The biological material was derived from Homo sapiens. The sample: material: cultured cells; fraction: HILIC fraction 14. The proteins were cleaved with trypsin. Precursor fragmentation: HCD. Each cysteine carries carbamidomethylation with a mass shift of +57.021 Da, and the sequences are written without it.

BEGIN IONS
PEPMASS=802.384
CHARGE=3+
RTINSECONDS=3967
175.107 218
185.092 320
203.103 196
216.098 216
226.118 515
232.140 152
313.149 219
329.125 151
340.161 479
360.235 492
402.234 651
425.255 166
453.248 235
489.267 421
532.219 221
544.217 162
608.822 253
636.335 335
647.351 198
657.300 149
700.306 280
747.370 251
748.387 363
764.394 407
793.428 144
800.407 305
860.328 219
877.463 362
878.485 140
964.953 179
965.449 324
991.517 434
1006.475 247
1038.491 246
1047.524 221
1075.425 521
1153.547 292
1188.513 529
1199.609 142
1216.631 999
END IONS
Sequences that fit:
1. KENCPACSQLPQNIQFSPSAK isolated at M+1 [probable]
Mods: only the fixed ones
Molecular formula: C101H162N30O34S2
From protein: NEDD8-activating enzyme E1 catalytic subunit (UBA3, Q8TBC4)
Protein positions: 361-381
Organism: Homo sapiens
Neutral mass: 2404.130 Da (M+1 peak)
Assignments: SP internal = 185.092; SQ internal = 216.098; PQ internal = 226.118; CPA internal = 329.125; PQN internal = 340.161; y4 = 402.234; LPQN internal = 453.248; y5 = 489.267; b4 = 532.219; PACSQ internal = 544.217; y11 2+ = 608.822; y6 = 636.335; PACSQL internal = 657.300; b6 = 700.306; y7-NH3 = 747.370; y7 = 764.394; b7 = 860.328; y9 = 991.517; b9 = 1075.425; b10 = 1188.513; y11-NH3 = 1199.609; y11 = 1216.631